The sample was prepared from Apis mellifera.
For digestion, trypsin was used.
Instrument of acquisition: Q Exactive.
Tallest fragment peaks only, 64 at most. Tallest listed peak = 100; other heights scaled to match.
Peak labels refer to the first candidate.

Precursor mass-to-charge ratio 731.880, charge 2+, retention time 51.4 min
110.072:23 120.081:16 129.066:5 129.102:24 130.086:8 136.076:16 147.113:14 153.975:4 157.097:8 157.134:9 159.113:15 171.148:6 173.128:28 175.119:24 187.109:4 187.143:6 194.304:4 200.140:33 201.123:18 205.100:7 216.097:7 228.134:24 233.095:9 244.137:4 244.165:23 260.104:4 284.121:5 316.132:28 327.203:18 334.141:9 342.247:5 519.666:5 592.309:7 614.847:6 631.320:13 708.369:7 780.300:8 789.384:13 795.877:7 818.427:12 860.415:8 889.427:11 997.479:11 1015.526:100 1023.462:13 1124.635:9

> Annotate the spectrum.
[(147.113, "y1"), (244.165, "y2"), (592.309, "y5"), (860.415, "y7"), (1023.462, "y8"), (228.134, "b2"), (327.203, "b3"), (129.102, "y1-H2O"), (130.086, "y1-NH3"), (200.140, "a2"), (110.072, "immonium H"), (120.081, "immonium F"), (136.076, "immonium Y")]

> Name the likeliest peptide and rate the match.
NLVLYHMSNFPK
ID confidence: very high, 99%

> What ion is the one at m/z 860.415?
The peak at m/z 860.415 is y7: the last 7 residues (HMSNFPK), charge 1+.

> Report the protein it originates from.
Fasciclin-1 isoform X1 (LOC411344, A0A7M7MN03), residues 78 to 89.

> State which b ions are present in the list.
b2 and b3.

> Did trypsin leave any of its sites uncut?
Count: 0.